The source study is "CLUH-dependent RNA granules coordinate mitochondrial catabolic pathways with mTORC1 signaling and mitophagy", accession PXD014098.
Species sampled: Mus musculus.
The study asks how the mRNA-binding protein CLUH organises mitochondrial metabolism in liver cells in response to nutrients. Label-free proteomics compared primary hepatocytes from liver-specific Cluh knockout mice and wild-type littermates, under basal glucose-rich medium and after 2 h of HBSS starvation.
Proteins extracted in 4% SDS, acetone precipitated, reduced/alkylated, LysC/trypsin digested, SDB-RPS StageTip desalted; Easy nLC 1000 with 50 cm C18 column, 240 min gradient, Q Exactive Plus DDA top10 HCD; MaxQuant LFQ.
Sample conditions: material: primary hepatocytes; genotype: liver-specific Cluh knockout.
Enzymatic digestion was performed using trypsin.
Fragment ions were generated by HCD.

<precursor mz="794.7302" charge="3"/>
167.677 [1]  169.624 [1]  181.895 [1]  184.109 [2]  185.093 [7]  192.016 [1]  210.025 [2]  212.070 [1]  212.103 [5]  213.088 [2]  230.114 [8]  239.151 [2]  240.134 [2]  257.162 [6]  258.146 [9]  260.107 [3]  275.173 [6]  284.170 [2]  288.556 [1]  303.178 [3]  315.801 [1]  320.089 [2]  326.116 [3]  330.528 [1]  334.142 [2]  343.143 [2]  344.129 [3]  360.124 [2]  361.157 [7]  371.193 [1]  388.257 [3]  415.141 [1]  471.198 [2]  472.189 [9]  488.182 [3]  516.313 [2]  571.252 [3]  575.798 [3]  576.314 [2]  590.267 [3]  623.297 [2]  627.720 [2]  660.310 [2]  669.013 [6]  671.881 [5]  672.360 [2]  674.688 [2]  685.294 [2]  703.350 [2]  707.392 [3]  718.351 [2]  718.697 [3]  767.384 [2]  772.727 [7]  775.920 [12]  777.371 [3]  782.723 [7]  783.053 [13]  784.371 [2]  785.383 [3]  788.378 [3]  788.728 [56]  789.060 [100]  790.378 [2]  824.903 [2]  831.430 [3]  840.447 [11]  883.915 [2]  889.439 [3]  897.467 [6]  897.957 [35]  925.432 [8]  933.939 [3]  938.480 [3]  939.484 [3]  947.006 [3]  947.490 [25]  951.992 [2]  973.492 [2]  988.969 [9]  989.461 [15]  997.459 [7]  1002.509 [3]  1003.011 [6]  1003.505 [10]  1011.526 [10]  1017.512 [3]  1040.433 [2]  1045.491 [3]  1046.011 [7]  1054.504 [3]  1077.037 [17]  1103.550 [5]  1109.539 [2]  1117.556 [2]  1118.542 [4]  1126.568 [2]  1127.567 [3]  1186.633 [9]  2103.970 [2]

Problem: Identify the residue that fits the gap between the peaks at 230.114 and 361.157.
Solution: With a residue mass of 131.040, methionine (M) matches the gap of 131.043.

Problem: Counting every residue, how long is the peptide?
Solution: Number of residues: 20.

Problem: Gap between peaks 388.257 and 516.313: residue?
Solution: The gap equals 128.056 and corresponds to glutamine (Q), which has a residue mass of 128.059.

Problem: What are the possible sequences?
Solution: QTMQVDEHARPQ[Deamidated]TTLEQLQK (prob. 90%)

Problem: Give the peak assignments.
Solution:
* 212.103 = b2-H2O
* 213.088 = b2-NH3
* 230.114 = b2
* 257.162 = y2-H2O
* 258.146 = y2-NH3
* 260.107 = int(MQ)
* 275.173 = y2
* 343.143 = b3-H2O
* 344.129 = b3-NH3
* 361.157 = b3
* 371.193 = int(LEQ)
* 388.257 = y3
* 471.198 = b4-H2O
* 472.189 = b4-NH3
* 516.313 = y4
* 571.252 = b5-NH3
* 590.267 = b10-NH3²⁺
* 685.294 = b6-H2O
* 707.392 = y12²⁺
* 775.920 = y13²⁺
* 788.728 = prec-H2O³⁺
* 789.060 = prec-NH3³⁺
* 831.430 = y14-H2O²⁺
* 840.447 = y14²⁺
* 889.439 = y15-NH3²⁺
* 897.957 = y15²⁺
* 925.432 = b16-NH3²⁺
* 933.939 = b16²⁺
* 938.480 = y16-H2O²⁺
* 947.490 = y16²⁺
* 988.969 = b17-H2O²⁺
* 989.461 = b17-NH3²⁺
* 1002.509 = y17-H2O²⁺
* 1003.011 = y17-NH3²⁺
* 1003.505 = y17-NH3²⁺ 13C
* 1011.526 = y17²⁺
* 1054.504 = b18²⁺
* 1077.037 = y18²⁺
* 1109.539 = b19-H2O²⁺
* 1118.542 = b19²⁺
* 1127.567 = y19²⁺
* 1186.633 = y10

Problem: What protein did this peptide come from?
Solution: 3-ketoacyl-CoA thiolase, mitochondrial (Acaa2, Q8BWT1), residues 215 to 234.